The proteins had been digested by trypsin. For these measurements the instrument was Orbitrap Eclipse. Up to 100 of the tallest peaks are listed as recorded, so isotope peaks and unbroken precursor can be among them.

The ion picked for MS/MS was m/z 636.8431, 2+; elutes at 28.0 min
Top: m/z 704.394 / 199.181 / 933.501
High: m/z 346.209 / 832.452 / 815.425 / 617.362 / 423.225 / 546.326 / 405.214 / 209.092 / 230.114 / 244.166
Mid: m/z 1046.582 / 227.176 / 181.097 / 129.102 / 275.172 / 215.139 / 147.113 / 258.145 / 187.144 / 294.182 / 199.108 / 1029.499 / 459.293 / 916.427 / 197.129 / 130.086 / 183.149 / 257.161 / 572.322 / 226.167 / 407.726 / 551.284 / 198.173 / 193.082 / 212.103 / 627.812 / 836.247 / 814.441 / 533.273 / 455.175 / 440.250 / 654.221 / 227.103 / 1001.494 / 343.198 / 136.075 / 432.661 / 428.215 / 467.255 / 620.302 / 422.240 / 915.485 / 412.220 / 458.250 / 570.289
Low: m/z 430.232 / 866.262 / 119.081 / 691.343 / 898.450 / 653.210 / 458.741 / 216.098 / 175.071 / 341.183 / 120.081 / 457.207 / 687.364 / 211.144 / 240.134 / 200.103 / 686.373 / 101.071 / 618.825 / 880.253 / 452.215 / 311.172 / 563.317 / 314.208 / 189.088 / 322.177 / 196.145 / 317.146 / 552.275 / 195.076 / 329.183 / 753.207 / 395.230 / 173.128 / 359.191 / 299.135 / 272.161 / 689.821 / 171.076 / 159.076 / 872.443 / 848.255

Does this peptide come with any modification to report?
Modifications to report: none.

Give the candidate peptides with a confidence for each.
EPITQSASIAQK
ID confidence: secure

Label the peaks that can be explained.
147.113 → y1
275.172 → y2
346.209 → y3
459.293 → y4
546.326 → y5
617.362 → y6
704.394 → y7
832.452 → y8
933.501 → y9
467.255 → y9++
1046.582 → y10
572.322 → y11++
227.103 → b2
129.102 → y1-H2O
130.086 → y1-NH3
257.161 → y2-H2O
258.145 → y2-NH3
329.183 → y3-NH3
687.364 → y7-NH3
814.441 → y8-H2O
815.425 → y8-NH3
407.726 → y8-H2O++
915.485 → y9-H2O
458.250 → y9-H2O++
458.741 → y9-NH3++
563.317 → y11-H2O++
209.092 → b2-H2O
322.177 → b3-H2O
423.225 → b4-H2O
551.284 → b5-H2O
199.108 → a2
159.076 → internal SA
183.149 → internal PI-CO
187.144 → internal IT-CO
197.129 → internal IT-H2O
200.103 → internal AQ
211.144 → internal PI
212.103 → internal TQ-H2O
215.139 → internal IT
216.098 → internal QS
230.114 → internal TQ
272.161 → internal ASI
299.135 → internal TQS-H2O
317.146 → internal TQS
343.198 → internal ITQ
359.191 → internal SASI
430.232 → internal ITQS
440.250 → internal PITQ
101.071 → immonium Q

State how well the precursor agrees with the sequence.
The theoretical m/z is 636.8433, which gives an error of -0.4 ppm.